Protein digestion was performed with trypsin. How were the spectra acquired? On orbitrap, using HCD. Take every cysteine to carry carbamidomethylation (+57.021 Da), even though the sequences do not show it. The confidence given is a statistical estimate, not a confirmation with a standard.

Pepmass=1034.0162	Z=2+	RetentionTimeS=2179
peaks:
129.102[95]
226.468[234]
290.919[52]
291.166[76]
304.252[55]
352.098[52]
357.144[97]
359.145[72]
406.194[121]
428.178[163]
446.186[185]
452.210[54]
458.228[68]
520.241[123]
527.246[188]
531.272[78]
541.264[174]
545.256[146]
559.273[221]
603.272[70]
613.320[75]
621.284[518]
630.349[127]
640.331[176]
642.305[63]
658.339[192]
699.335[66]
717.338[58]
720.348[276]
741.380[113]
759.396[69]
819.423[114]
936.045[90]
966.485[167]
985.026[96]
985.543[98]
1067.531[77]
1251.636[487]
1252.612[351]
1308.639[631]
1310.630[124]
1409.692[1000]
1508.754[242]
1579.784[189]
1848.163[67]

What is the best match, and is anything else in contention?
  LSGTEAVTGPSTFVVTNN[+0.9840]GSK [98%]

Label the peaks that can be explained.
129.102 -> y_1-H2O, 291.166 -> y_3, 406.194 -> y_4, 520.241 -> y_5, 541.264 -> b_6-H2O, 559.273 -> b_6, 603.272 -> y_6-H2O, 621.284 -> y_6, 630.349 -> a_7, 640.331 -> b_7-H2O, 658.339 -> b_7, 720.348 -> y_7, 741.380 -> b_8-H2O, 759.396 -> b_8, 819.423 -> y_8, 966.485 -> y_9, 1067.531 -> y_10, 1251.636 -> y_12, 1308.639 -> y_13, 1409.692 -> y_14, 1508.754 -> y_15, 1579.784 -> y_16

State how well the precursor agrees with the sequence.
The m/z should be 1034.0157 in theory, so the error is +0.5 ppm.

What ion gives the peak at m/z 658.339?
It is b_7 at m/z 658.339: the first 7 residues (LSGTEAV), charge 1+.

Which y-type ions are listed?
y3, y4, y5, y6, y7, y8, y9, y10, y12, y13, y14, y15 and y16.